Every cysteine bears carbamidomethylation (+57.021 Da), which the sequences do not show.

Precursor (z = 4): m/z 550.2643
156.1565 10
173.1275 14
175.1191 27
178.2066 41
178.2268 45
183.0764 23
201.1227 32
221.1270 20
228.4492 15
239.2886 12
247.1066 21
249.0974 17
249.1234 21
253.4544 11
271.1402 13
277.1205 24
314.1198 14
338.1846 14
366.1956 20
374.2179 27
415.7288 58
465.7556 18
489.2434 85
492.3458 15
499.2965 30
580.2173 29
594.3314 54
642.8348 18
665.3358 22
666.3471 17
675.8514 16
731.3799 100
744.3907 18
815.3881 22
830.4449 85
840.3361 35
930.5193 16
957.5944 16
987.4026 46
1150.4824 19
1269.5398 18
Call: EAMEHPYFYTVVK[+114.0429]DQAR (90%)
Modified residues: a diglycine remnant of ubiquitin on K13
Calculated monoisotopic mass: 2197.0262 Da
Precursor mass error: +0.8 ppm
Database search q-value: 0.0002
Measured neutral mass: 2197.028 Da
Stretches of unproven order: E1-T10, Q15-A16
Assigned peaks: y1 +R = 175.1191; y3 +QA = 374.2179; y4 +D = 489.2434; y5 +K[+114.0429] = 731.3799; y5++ = 366.1956; y6 +V = 830.4449; y6++ = 415.7288; b10 = 1269.5398; b2-H2O = 183.0764; b3-H2O = 314.1198; b5-H2O = 580.2173; b7-H2O = 840.3361; b8-H2O = 987.4026; b9-H2O = 1150.4824; internal-TV-CO = 173.1275; internal-TV = 201.1227

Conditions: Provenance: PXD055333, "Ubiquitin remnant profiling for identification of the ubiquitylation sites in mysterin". Biological source: Homo sapiens. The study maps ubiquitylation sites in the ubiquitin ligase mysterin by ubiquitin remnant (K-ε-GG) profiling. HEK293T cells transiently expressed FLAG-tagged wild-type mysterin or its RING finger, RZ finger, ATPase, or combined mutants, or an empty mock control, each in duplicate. Protein digestion was performed with trypsin. MS instrument: Orbitrap Fusion Lumos | fragmentation: HCD.